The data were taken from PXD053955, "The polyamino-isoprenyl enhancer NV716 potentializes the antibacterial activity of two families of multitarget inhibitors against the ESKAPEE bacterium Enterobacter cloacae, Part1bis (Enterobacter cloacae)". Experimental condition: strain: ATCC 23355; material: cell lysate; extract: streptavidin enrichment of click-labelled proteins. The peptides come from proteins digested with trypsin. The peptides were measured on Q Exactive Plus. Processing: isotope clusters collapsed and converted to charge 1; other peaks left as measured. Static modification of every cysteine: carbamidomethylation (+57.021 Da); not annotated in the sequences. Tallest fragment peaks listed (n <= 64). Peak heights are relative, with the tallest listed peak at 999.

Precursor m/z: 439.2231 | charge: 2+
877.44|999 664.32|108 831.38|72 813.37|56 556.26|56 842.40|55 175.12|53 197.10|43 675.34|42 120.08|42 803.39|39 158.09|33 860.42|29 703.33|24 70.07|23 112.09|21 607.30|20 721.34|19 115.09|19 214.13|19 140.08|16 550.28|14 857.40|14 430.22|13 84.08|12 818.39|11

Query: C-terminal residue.
The residue is arginine (R).

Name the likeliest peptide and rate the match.
  GRGGGGGGFR [0.99]

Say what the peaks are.
112.09 R-NH3 immonium
120.08 F immonium
158.09 y1-NH3
175.12 y1
197.10 b2-NH3
214.13 b2
430.22 precursor-H2O++
550.28 y6
556.26 b8
607.30 y7
664.32 y8
675.34 a9
703.33 b9
803.39 y9-NH3
877.44 precursor